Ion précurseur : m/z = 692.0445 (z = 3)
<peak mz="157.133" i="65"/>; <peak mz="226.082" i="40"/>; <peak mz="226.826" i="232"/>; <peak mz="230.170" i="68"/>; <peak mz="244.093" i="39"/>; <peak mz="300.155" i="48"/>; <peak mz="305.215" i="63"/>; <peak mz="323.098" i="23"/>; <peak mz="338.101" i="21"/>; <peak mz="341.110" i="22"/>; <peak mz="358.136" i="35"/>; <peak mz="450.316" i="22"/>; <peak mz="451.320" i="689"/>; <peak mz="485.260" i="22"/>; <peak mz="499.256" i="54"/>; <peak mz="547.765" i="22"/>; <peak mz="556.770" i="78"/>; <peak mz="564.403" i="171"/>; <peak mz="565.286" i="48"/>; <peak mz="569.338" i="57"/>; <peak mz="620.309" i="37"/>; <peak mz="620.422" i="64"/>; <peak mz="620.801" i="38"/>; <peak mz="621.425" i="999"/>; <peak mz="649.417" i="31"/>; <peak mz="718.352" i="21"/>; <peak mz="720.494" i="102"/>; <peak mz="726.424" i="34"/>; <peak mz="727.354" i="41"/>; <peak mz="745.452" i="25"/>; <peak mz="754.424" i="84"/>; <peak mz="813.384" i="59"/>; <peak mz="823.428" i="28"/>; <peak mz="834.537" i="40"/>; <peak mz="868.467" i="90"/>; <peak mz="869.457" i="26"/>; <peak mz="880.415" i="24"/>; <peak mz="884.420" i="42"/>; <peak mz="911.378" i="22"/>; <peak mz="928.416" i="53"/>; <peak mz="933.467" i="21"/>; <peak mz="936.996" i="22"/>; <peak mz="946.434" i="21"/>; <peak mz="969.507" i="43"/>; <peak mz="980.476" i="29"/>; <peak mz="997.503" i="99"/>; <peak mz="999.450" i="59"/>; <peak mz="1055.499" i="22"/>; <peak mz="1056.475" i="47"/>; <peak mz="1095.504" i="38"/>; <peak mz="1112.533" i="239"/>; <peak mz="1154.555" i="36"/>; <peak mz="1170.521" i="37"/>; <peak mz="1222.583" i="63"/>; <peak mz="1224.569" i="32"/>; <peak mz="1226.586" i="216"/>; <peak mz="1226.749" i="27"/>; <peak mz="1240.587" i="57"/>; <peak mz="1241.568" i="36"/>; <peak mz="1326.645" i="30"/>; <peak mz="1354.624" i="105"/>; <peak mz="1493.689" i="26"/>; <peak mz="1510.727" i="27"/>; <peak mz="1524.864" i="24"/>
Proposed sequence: LADLRGQNEDQNVGIK[+304.2071]
Assignment confidence: near certain, 99%
Alternative assignments: none found
Modifications: a TMTpro tag on K16 | Formula: C81[13C]7H149N25[15N]2O30 | Calculated monoisotopic mass: 2073.1139 Da | Cleavages seen: 11 of 15 | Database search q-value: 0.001 | Precursor neutral mass: 2073.112 Da
Marked peaks: 157.133 a2+, 226.082 int(NE-H2O), 244.093 int(NE), 300.155 b3+, 305.215 cleaved tag, 358.136 int(DQN), 451.320 y1+, 499.256 b9++, 547.765 b10-H2O++, 556.770 b10++, 564.403 y2+, 569.338 b5+, 620.801 b11++, 621.425 y3+, 718.352 b13-H2O++, 720.494 y4+, 726.424 a7+, 727.354 b13++, 754.424 b7+, 834.537 y5+, 868.467 b8+, 936.996 y14-NH3++, 969.507 a9+, 980.476 b9-NH3+, 997.503 b9+, 1095.504 b10-NH3+, 1112.533 b10+, 1222.583 b11-H2O+, 1240.587 b11+, 1326.645 a12+, 1354.624 b12+, 1493.689 b14-NH3+, 1510.727 b14+

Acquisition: The sample was digested using trypsin. The mass spectrometer was Orbitrap Fusion Lumos.